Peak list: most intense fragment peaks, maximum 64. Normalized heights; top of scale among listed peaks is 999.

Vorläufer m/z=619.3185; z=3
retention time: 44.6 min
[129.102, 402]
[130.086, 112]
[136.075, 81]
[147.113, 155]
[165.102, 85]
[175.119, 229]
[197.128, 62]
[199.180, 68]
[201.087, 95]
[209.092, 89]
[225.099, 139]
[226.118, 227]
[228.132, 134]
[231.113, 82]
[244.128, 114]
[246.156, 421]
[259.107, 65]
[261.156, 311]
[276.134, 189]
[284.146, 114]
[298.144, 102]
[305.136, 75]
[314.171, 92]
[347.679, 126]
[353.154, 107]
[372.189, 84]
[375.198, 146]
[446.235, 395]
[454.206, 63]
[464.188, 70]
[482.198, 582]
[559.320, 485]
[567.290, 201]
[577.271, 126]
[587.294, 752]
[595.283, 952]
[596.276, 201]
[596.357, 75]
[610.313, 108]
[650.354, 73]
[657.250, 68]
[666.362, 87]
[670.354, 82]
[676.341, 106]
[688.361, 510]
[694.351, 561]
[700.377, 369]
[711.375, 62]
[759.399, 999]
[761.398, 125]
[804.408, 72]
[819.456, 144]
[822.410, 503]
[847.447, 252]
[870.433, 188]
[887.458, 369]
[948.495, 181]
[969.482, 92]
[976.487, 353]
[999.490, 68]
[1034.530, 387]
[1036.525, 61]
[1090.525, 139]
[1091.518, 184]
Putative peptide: HSQEIVQFQAELAEAR
Confidence: 90%
PTMs: none | Calculated monoisotopic mass: 1854.9224 Da | Error: +6.1 ppm | Explained intensity: 61% | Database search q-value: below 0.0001 | Taxon: Canis lupus | Order not shown by the fragments: H1-S2
Marked peaks: 175.119 y1+ +R, 246.156 y2+ +A, 375.198 y3+ +E, 446.235 y4+ +A, 559.320 y5+ +L, 688.361 y6+ +E, 759.399 y7+ +A, 887.458 y8+ +Q, 1034.530 y9+ +F, 225.099 b2+ +HS, 353.154 b3+ +Q, 482.198 b4+ +E, 595.283 b5+ +I, 298.144 b5++, 694.351 b6+ +V, 347.679 b6++, 822.410 b7+ +Q, 969.482 b8+ +F, 670.354 y6-H2O+, 870.433 y8-NH3+, 464.188 b4-H2O+, 577.271 b5-H2O+, 676.341 b6-H2O+, 454.206 a4+, 567.290 a5+, 201.087 internal AE, 228.132 internal VQ, 276.134 internal QF, 314.171 internal AEL
Likely also present: RAPFDLFENK (2+), giving 147.113 y1+, 261.156 y2+, 587.294 b5+, 650.354 y5+, 700.377 b6+, 847.447 b7+, 976.487 b8+, 1090.525 b9+

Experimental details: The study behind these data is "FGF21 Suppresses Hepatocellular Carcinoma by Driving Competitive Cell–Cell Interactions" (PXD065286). Species sampled: Canis lupus familiaris. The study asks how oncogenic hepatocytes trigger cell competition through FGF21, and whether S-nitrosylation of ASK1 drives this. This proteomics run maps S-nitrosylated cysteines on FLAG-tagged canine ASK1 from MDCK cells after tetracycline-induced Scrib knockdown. enzyme=trypsin. Data were collected on Q Exactive.